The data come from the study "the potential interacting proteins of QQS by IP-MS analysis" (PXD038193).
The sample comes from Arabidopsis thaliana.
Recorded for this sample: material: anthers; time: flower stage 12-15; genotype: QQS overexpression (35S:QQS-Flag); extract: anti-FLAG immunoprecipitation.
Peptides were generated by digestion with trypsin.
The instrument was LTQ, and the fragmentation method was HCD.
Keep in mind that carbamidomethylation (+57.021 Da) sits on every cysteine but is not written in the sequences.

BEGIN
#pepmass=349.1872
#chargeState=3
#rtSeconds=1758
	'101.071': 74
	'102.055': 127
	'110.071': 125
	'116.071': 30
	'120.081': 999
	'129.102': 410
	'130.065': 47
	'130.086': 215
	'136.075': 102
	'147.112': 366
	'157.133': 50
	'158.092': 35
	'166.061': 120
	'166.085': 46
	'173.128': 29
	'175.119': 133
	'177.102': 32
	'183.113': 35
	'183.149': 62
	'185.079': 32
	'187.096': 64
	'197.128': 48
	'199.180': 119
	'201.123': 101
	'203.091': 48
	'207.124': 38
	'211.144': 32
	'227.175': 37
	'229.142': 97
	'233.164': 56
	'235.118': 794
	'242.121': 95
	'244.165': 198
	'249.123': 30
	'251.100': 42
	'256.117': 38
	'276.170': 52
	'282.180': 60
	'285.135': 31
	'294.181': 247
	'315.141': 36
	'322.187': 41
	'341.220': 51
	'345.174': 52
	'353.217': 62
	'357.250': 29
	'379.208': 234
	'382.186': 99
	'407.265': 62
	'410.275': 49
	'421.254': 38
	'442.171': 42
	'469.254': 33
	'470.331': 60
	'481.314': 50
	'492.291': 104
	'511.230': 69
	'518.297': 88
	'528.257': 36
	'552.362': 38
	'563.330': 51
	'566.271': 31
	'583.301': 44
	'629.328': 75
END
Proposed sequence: PHFEQLFK
Estimated probability: 99%
Formula: C51H72N12O12 | Theoretical neutral mass: 1044.5393 Da | Precursor mass error: +0.5 ppm | Bonds covered: 6 of 7 | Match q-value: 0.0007 | Precursor neutral mass: 1044.540 Da | Stretches of unproven order: P1-H2
Peak assignments:
| m/z | ion |
|---|---|
| 147.11 | y1 +K |
| 294.18 | y2 +F |
| 407.27 | y3 +L |
| 235.12 | b2 +PH |
| 382.19 | b3 +F |
| 511.23 | b4 +E |
| 256.12 | b4²⁺ |
| 129.10 | y1-H2O |
| 130.09 | y1-NH3 |
| 276.17 | y2-H2O |
| 518.30 | y4-NH3 |
| 207.12 | a2 |
| 285.14 | int(HF) |
| 101.07 | immonium Q |
| 102.06 | immonium E |
| 110.07 | immonium H |
| 120.08 | immonium F |